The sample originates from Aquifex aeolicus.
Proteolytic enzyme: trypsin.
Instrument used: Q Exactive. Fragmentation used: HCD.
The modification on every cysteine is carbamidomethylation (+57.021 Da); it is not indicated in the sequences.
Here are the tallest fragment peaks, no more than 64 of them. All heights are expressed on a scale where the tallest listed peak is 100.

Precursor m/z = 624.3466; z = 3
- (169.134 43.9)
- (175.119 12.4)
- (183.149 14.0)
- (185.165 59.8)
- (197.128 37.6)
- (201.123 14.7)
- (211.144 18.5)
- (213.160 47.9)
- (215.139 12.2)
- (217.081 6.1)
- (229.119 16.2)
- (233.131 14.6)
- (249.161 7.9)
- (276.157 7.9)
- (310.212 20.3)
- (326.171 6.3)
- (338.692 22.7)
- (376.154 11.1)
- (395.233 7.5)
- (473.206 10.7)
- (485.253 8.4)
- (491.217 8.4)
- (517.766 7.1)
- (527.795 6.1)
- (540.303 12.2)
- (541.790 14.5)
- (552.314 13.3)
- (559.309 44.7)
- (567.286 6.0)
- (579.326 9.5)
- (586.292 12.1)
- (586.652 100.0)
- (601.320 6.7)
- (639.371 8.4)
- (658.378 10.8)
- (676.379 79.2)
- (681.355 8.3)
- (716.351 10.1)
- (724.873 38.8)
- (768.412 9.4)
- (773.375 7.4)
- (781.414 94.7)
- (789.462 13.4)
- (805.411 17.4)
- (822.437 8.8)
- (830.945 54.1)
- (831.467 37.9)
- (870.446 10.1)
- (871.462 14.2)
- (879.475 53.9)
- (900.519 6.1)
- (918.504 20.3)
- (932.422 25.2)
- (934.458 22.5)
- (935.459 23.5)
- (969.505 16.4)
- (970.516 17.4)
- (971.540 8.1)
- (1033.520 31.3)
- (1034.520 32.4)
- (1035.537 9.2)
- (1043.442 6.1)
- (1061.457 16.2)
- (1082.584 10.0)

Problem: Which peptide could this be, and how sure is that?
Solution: IPVLSEEGKEIPFKER - almost certain, 99%

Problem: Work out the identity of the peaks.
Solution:
169.134	int. PV-CO
175.119	y1
183.149	a2
185.165	int. VL-CO
197.128	int. PV
201.123	int. LS
211.144	b2
213.160	int. VL
217.081	int. SE
310.212	b3
338.692	y5^2
395.233	y6^2
541.790	b10^2
552.314	y9^2
579.326	y4
586.652	y15^3
639.371	b6
676.379	y5
681.355	y11^2
724.873	y12^2
768.412	b7
781.414	y13^2
789.462	y6
822.437	y14-NH3^2
830.945	y14^2
879.475	y15^2
918.504	y7